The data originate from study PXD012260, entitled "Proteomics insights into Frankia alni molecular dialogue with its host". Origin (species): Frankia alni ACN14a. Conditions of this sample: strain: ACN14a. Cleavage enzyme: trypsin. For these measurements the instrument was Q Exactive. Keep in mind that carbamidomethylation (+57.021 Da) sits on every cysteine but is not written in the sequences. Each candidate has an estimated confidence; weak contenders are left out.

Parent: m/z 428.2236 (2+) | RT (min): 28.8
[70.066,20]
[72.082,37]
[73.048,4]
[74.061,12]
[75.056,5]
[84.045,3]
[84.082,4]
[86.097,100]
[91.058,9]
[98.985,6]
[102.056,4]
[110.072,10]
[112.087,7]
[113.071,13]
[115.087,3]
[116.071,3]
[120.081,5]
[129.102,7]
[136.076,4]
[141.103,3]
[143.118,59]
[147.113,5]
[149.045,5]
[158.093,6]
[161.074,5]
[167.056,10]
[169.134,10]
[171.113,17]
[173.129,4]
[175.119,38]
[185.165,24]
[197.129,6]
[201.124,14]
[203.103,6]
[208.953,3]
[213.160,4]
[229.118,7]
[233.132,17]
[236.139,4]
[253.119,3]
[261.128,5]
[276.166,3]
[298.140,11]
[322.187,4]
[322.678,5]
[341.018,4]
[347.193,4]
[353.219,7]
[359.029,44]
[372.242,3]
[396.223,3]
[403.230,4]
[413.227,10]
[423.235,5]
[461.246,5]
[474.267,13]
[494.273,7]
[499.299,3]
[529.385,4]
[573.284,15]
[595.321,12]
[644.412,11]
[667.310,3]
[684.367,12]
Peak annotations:
- 86.10: immonium L/I
- 175.12: y_1
- 233.13: a_2
- 74.06: immonium T
- 595.32: y_5
- 494.27: y_4
- 112.09: immonium R-NH3
- 158.09: y_1-NH3
- 197.13: b_2-CH4SO
- 261.13: b_2
- 120.08: immonium F
- 423.24: y_3
- 276.17: y_2
- 396.22: p-CH4SO++
Peptide matches:
1) M(ox)LTAFTR, probability 99%
Neutral mass: 854.433 Da; Order not shown by the fragments: M1-L2